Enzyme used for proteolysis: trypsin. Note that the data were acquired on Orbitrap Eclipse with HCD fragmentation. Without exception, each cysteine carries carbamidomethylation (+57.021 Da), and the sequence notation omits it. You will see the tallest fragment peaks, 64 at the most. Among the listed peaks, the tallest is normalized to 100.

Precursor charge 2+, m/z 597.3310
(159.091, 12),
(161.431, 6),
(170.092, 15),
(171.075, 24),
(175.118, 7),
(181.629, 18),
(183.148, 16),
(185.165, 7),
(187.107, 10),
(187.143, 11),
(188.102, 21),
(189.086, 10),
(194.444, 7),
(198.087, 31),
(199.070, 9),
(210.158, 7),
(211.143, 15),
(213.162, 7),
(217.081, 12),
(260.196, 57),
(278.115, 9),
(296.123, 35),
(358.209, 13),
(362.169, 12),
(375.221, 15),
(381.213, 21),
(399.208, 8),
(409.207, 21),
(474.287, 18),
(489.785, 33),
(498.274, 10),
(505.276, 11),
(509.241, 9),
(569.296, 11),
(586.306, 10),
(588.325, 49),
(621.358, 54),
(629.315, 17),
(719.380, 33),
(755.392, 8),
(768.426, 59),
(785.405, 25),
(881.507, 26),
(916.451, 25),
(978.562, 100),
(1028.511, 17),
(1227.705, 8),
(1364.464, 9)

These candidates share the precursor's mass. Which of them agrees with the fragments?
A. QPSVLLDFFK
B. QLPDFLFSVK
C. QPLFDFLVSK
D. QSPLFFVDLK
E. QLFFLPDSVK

D, sequence QSPLFFVDLK.

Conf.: very high
Fragment matches: internal PL-28 183.148, a2 188.102, b2-18 198.087, b2-17 199.070, internal PL 211.143, y2 260.196, b3-17 296.123, internal PLF 358.209, internal FVD 362.169, y3 375.221, b4-17 409.207, y4 474.287, y8^2 489.785, internal PLFF 505.276, prec-18^2 588.325, y5 621.358, y6 768.426, y7 881.507, b8-18 916.451, y8 978.562